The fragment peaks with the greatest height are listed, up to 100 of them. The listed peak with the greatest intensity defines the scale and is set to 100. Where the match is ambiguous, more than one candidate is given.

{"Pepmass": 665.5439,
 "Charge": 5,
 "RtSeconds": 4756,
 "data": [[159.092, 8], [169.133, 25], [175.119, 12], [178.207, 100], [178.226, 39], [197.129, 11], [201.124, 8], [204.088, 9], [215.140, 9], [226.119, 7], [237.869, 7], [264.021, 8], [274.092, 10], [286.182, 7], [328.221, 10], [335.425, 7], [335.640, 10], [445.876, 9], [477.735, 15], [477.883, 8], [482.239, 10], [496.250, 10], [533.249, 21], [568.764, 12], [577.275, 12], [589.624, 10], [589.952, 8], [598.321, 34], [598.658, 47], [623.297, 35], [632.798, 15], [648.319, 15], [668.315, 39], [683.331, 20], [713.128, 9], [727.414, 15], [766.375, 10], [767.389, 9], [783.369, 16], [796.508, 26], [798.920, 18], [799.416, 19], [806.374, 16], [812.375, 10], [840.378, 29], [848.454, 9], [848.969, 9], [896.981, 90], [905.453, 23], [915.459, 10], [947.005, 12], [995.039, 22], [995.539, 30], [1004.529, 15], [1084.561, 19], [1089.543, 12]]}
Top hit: RHDTC[+57.0215]LGPQAQAPVPVDFC[+57.0215]QHLPKPVTVR
Reliability: 0.90
Mods: carbamidomethylation on C5 and carbamidomethylation on C19
Cleavages seen: 12 of 28
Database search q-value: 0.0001
Protein's organism: Macaca mulatta
Neutral mass: 3322.683 Da
Fragment annotation: 175.12 -> y1; 286.18 -> y5²⁺; 796.51 -> y7; 798.92 -> y13²⁺; 848.45 -> y14²⁺; 896.98 -> y15²⁺; 598.32 -> y15³⁺; 995.04 -> y17²⁺; 335.64 -> b5²⁺; 840.38 -> b7; 533.25 -> b9²⁺; 568.76 -> b10²⁺; 632.80 -> b11²⁺; 668.32 -> b12²⁺; 445.88 -> b12³⁺; 766.38 -> b14²⁺; 496.25 -> int. PQAQA; 598.66 -> y15³⁺ 13C; 799.42 -> y13²⁺ 13C; 995.54 -> y17²⁺ 13C

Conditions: Sample: Macaca mulatta. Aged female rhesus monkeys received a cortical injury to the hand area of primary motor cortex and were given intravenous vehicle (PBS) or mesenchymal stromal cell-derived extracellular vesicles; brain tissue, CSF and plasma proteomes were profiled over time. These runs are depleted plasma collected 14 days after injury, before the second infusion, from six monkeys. Experimental condition: material: depleted plasma; health: cortical injury of primary motor cortex; time: 14 days after injury (before second infusion). enzyme=trypsin. Acquisition details: instrument Orbitrap Fusion Lumos, fragmentation HCD.